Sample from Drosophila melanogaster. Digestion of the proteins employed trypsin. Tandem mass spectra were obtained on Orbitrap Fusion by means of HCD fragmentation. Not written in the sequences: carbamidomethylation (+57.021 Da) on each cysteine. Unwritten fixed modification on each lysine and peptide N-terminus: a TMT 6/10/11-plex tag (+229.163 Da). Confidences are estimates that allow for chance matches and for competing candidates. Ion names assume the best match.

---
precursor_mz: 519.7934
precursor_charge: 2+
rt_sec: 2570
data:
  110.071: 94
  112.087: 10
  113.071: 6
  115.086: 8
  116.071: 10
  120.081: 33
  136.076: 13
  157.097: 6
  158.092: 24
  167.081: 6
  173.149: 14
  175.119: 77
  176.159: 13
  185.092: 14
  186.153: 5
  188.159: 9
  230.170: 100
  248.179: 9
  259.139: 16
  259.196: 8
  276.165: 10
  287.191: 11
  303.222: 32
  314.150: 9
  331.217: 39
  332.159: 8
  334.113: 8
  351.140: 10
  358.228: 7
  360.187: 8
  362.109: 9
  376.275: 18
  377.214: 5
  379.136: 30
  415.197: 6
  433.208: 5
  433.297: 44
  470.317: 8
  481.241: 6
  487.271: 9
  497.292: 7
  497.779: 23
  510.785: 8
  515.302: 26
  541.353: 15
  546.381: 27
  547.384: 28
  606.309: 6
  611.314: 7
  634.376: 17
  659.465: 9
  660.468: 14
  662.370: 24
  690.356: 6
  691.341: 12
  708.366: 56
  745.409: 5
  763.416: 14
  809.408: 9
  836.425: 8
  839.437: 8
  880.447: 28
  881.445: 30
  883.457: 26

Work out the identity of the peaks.
- y1+, 175.119
- y2+, 276.165
- y3+, 377.214
- y5+, 611.314
- y6+, 708.366
- b1+, 331.217
- b3+, 515.302
- b4+, 662.370
- b5+, 763.416
- y1-NH3+, 158.092
- y2-NH3+, 259.139
- y3-NH3+, 360.187
- y6-H2O+, 690.356
- y6-NH3+, 691.341
- b3-H2O+, 497.292
- b5-H2O+, 745.409
- a1+, 303.222
- a4+, 634.376
- p-H2O++, 510.785
- int. PSF-H2O, 314.150
- int. PSF, 332.159
- int. PSFT, 433.208
- Imm-R-NH3, 112.087
- Imm-F, 120.081
- cleaved tag, 230.170

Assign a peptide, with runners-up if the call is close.
- TPSFTTR, confident, 99%

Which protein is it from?
Karst, isoform E (kst, A8JNJ6), residues 3773 to 3779.

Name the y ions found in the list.
y1, y2, y3, y5 and y6.

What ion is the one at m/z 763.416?
m/z 763.416 = b5+; the first 5 residues (TPSFT), charge 1+.

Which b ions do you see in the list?
b1, b3, b4 and b5.